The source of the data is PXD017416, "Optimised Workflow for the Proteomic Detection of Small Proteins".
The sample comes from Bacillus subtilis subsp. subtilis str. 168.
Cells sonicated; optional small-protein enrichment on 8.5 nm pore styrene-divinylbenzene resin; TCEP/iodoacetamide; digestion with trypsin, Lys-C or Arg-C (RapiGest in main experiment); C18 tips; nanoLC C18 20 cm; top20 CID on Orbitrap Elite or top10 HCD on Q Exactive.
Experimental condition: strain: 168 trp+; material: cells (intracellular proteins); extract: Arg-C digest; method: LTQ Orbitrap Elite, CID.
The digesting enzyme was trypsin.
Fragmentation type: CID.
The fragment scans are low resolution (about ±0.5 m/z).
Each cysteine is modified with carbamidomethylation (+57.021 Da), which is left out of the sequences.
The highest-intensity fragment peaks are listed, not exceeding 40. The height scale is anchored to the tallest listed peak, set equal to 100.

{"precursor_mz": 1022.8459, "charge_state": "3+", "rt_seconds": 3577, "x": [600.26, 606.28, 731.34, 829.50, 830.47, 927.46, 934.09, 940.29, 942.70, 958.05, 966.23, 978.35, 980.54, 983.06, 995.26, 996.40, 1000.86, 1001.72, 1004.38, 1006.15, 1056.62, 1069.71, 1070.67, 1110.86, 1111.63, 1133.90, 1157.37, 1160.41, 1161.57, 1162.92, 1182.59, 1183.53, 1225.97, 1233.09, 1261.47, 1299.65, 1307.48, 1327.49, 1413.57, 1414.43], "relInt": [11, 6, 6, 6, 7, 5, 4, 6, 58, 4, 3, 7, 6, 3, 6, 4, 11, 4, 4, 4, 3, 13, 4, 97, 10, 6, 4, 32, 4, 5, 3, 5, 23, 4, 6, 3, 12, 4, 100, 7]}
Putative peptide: QLPDYMVPAYFTEVTEIPLTPSGKVDR
ID confidence: 90%
Mods: none
Formula: C140H216N32O43S
Calculated mass: 3065.5420 Da
Mass error: -8.5 ppm
Bonds covered: 6 of 26
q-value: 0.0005
Organism: Bacillus subtilis
Order not fixed by the main ion series: Q1-L2, P3-Y5, P8-E16, P18-R27
Interpreted peaks:
- 600.26: b5-NH3
- 731.34: b6-NH3
- 830.47: b7-NH3
- 927.46: b8-NH3
- 934.09: b16-H2O++
- 942.70: y25+++ or b16++
- 1069.71: y10
- 1070.67: y10 M+1
- 1110.86: y20++
- 1160.41: y21++
- 1182.59: y11
- 1225.97: y22++
- 1307.48: y23++ or b11-H2O
- 1413.57: y25++